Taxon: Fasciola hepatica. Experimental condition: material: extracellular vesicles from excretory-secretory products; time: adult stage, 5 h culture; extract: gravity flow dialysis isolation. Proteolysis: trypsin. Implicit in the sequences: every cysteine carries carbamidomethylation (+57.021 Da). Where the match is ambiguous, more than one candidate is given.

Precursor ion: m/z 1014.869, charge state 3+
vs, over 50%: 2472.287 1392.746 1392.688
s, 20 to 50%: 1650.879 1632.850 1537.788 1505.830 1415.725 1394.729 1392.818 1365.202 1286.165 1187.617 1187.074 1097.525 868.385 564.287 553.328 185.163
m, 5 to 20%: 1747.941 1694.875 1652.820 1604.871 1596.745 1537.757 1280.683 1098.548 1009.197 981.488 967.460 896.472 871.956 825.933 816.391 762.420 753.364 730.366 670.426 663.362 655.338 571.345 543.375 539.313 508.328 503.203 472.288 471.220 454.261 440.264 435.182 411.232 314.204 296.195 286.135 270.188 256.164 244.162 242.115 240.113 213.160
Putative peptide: VLTGTVVDSGDGVTHVIPVVDGYVVGSCIK, fairly high, 90%
Matched intensity: 57% | Cleavages seen: 13 of 29 | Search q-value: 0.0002 | Protein: Actin protein 3B (D915_000264, A0A4E0RPE2) | Location: 250-279 | Precursor neutral mass: 3041.585 Da | Order taken from the database: V1-L2, G4-T5, D8-H15, D21-Y23, G26-K30
Peak annotations: 2472.287 y24, 1392.746 y13, 1505.830 y14, 564.287 y5, 553.328 b6-H2O, 1097.525 y10, 1537.788 b16, 1415.725 y28(2+), 185.163 a2, 1632.850 b17-H2O, 1187.074 y23(2+), 1286.165 y25(2+), 1650.879 b17, 1365.202 y27(2+), 762.420 y7, 314.204 b3, 571.345 b6, 454.261 b5-H2O, 670.426 b7, 663.362 y6, 825.933 b17(2+), 1009.197 p-NH3(3+), 1604.871 y15, 296.195 b3-H2O, 213.160 b2, 1747.941 b18